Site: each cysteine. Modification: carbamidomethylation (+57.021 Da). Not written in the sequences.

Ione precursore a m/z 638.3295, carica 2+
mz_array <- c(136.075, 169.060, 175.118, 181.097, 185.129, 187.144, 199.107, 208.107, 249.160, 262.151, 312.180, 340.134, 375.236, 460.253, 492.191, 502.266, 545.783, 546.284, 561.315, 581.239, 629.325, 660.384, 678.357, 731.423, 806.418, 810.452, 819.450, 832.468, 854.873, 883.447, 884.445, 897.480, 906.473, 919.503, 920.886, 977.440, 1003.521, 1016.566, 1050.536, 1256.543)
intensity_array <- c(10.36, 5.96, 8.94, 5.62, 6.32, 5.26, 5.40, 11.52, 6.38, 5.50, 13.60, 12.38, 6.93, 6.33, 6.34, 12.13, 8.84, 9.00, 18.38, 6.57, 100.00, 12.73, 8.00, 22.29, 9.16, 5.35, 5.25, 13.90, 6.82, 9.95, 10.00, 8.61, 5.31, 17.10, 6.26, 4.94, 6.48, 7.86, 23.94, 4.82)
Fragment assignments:
mz,ion
175.118,y1
262.151,y2
375.236,y3
561.315,y4
660.384,y5
731.423,y6
832.468,y7
919.503,y8
460.253,y8^2+
1050.536,y9
208.107,b2-18
340.134,b3-17
629.325,parent-18^2+
Peptide: QPMSTAVWLSR (0.99)
Error: +0.2 ppm
Species: Ferrimicrobium acidiphilum
Measured neutral mass: 1274.644 Da

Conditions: Taxon: Ferrimicrobium acidiphilum DSM 19497. Conditions of this sample: strain: DSM 19497; material: cells. The peptides come from proteins digested with trypsin. For these measurements the instrument was Orbitrap Fusion and fragmentation was done by HCD.